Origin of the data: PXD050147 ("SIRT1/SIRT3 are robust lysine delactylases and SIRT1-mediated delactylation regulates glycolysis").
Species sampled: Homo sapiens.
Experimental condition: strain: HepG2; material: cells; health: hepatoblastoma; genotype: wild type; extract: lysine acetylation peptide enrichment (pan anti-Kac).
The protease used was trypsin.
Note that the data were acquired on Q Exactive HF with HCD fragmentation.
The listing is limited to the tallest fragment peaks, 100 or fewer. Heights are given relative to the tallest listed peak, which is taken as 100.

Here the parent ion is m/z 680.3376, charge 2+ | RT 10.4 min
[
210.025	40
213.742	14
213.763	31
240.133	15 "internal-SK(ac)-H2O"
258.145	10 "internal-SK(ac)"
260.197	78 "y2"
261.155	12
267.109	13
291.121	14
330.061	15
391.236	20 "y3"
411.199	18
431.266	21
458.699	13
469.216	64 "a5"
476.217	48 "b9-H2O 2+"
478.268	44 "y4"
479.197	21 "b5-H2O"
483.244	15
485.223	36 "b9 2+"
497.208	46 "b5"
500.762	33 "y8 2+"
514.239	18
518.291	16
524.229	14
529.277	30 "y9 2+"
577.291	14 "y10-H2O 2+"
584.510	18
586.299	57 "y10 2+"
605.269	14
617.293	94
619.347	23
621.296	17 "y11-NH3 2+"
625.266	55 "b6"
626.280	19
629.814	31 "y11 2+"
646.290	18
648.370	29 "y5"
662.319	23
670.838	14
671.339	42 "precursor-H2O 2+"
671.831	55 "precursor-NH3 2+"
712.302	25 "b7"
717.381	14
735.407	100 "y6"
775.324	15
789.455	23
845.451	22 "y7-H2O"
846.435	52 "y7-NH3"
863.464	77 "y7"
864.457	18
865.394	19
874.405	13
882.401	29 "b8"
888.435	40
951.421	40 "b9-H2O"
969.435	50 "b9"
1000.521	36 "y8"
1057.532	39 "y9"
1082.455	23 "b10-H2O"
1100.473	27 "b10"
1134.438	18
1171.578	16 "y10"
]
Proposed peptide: TSNGHQSK(ac)SMLK 0.99
Modified residues: acetylation on K8
Molecular formula: C55H94N18O20S
Monoisotopic mass: 1358.6612 Da
Bonds covered: 10 of 11
Protein match: AF4/FMR2 family member 4 (AFF4, Q9UHB7)
Position in protein: 370-381
Measured neutral mass: 1358.661 Da